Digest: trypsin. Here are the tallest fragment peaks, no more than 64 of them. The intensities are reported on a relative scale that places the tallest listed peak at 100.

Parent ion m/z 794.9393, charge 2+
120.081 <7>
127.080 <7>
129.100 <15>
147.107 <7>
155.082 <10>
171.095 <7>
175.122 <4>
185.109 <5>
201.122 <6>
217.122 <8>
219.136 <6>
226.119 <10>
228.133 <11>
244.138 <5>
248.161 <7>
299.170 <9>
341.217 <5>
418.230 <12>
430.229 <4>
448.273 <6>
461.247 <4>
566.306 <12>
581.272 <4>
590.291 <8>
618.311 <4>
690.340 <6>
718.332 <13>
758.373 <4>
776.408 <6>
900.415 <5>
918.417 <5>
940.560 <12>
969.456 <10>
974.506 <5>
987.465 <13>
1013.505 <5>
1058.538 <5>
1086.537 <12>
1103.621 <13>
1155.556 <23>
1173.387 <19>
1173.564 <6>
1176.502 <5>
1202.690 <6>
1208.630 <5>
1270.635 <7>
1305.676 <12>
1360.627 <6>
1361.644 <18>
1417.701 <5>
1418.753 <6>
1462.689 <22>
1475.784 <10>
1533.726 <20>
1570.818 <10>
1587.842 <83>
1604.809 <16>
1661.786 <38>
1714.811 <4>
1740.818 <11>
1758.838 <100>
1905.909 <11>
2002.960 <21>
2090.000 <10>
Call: IGSEVYHNLKSLTK (confidence 90%)
Modifications: none | Calculated monoisotopic mass: 1587.8621 Da | Error: +1.3 ppm | Bond coverage: 9 of 13 | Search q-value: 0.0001 | Residues whose order the peaks leave open: S3-E4, H7-N8, S11-L12, T13-K14
Annotated peaks: y2 at 248.161, y4 at 448.273, y8 at 940.560, y9 at 1103.621, y10 at 1202.690, y12 at 1418.753, y13 at 1475.784, b8 at 900.415, b9 at 1013.505